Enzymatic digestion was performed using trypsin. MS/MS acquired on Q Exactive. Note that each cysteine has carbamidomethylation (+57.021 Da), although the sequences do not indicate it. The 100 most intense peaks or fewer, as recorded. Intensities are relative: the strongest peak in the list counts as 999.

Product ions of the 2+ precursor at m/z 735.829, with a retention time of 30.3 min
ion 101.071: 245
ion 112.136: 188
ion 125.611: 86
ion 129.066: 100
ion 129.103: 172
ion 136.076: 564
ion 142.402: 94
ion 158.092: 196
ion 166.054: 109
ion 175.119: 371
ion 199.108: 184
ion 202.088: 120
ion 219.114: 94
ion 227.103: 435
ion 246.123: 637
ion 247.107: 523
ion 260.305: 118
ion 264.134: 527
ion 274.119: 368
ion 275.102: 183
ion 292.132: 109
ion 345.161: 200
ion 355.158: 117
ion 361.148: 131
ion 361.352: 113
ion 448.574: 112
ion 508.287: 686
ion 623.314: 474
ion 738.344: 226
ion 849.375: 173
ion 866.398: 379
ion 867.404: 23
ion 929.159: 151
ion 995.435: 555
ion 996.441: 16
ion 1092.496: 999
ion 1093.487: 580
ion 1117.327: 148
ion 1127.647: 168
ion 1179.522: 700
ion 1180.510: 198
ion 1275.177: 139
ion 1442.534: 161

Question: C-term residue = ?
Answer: R, arginine.

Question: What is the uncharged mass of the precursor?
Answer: 1469.643 Da, from (m/z − 1.00728) × 2.

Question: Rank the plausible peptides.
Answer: QYSPEQDDAYVR (0.99)

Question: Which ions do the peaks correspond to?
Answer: {"1092.50": "y9", "1179.52": "y10", "508.29": "y4", "136.08": "imm. Y", "995.44": "y8", "264.13": "a2", "623.31": "y5", "227.10": "internal PE", "866.40": "y7", "175.12": "y1", "274.12": "b2-18", "101.07": "a1", "738.34": "y6", "158.09": "y1-17", "199.11": "internal PE-28", "275.10": "b2-17", "849.38": "y7-17", "361.15": "b3-18", "355.16": "internal PEQ", "292.13": "b2", "867.40": "y7 M+1", "996.44": "y8 M+1"}